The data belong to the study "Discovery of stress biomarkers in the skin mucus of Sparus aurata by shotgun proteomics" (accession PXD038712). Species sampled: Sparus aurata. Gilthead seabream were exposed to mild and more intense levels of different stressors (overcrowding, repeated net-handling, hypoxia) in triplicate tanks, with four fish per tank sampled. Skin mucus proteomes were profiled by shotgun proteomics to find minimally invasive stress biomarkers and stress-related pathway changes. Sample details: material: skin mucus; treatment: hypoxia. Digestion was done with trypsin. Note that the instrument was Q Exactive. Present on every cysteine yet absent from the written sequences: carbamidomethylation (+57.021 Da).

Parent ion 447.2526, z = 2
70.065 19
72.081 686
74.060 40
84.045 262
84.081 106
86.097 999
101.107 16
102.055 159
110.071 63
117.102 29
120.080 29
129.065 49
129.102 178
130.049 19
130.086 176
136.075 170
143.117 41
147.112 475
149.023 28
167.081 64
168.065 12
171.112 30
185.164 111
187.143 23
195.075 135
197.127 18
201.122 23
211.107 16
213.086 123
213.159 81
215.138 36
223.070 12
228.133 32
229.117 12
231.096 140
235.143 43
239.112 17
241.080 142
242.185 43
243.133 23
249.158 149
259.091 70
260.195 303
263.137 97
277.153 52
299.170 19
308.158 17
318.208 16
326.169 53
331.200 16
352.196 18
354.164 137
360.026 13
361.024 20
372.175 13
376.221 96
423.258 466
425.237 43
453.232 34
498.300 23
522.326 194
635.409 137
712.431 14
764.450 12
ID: EELVYLK
Confidence: almost certain, 99%
Modifications: none; Precursor error: +0.1 ppm; Intensity explained: 84%; Residues the ladder does not order: none
Matched peaks: 147.112 [y1 +K], 260.195 [y2 +L], 423.258 [y3 +Y], 522.326 [y4 +V], 635.409 [y5 +L], 318.208 [y5 2+], 764.450 [y6 +E], 259.091 [b2 +EE], 372.175 [b3 +L], 129.102 [y1-H2O], 130.086 [y1-NH3], 242.185 [y2-H2O], 241.080 [b2-H2O], 354.164 [b3-H2O], 453.232 [b4-H2O], 102.055 [a1], 231.096 [a2], 185.164 [int. LV-CO], 213.159 [int. LV], 215.138 [int. EL-CO], 235.143 [int. VY-CO], 243.133 [int. EL], 249.158 [int. YL-CO], 263.137 [int. VY], 277.153 [int. YL], 376.221 [int. LVY], 72.081 [Imm-V], 84.045 [Imm-E-H2O], 84.081 [Imm-K-NH3], 86.097 [Imm-L/I], 101.107 [Imm-K], 136.075 [Imm-Y]